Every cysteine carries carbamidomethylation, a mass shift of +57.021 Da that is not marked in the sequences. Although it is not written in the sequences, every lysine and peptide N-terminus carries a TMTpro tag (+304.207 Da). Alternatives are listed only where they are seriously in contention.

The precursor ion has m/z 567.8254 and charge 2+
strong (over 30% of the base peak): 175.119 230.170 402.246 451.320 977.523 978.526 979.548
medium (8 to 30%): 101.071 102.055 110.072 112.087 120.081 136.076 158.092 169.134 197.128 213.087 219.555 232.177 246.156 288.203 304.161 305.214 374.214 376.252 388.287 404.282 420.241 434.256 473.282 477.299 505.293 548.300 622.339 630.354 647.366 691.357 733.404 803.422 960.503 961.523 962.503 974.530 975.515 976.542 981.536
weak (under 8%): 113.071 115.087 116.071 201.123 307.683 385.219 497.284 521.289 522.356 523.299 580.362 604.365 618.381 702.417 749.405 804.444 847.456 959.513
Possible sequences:
1. AELDNLR | 95%
Elemental formula: C42[13C]7H84N12[15N]2O16 | Calculated mass: 1133.6365 Da | Precursor error: -0.2 ppm | Intensity explained: 29% | Bond coverage: 6 of 6 | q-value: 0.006 | Precursor neutral mass: 1133.636 Da
Peak identities: 102.055 (Imm-E), 112.087 (Imm-R-NH3), 158.092 (y1-NH3+), 175.119 (y1+), 288.203 (y2+), 305.214 (tag ion), 376.252 (b1+), 385.219 (y3-NH3+), 402.246 (y3+), 477.299 (a2+), 505.293 (b2+), 618.381 (b3+), 630.354 (y5+), 733.404 (b4+), 847.456 (b5+)

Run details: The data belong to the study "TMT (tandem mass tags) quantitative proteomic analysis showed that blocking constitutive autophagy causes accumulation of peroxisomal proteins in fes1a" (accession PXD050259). The origin of the sample is Arabidopsis thaliana. Sample details: material: seedlings; medium: MS solid medium. Digestion was done with trypsin. Tandem mass spectra were obtained on Q Exactive HF by means of HCD fragmentation.